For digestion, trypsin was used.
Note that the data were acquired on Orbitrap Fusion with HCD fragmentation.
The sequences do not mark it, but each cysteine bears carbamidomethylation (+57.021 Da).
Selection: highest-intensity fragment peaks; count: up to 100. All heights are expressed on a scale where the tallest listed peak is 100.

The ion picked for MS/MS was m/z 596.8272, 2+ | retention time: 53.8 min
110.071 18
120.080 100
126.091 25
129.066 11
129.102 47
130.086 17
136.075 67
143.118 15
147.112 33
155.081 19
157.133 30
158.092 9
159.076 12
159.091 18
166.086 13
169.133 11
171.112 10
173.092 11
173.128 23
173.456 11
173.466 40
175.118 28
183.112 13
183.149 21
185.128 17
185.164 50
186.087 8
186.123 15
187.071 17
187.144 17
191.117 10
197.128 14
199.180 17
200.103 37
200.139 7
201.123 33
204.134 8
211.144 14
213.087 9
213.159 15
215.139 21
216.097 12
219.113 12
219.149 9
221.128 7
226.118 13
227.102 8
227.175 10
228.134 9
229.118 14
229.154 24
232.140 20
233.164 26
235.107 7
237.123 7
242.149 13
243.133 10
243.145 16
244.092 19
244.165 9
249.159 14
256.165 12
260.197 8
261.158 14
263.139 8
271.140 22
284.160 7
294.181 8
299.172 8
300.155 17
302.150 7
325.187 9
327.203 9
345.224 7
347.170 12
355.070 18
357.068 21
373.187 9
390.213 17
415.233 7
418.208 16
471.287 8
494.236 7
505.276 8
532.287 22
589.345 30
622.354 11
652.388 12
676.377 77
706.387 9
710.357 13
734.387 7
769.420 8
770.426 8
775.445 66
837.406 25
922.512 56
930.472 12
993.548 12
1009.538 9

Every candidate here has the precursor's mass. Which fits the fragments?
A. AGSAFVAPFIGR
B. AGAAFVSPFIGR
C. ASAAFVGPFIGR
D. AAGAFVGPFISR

Option B, AGAAFVSPFIGR.

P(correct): 0.99
Fragment ions: 120.080 [F immonium], 129.066 [b2], 158.092 [y1-NH3], 175.118 [y1], 200.103 [b3], 232.140 [y2], 243.145 [a4], 271.140 [b4], 284.160 [int(VSP)], 345.224 [y3], 347.170 [int(GAAF)], 390.213 [a5], 415.233 [int(PFIG)], 418.208 [b5], 589.345 [y5], 676.377 [y6], 775.445 [y7], 922.512 [y8], 993.548 [y9]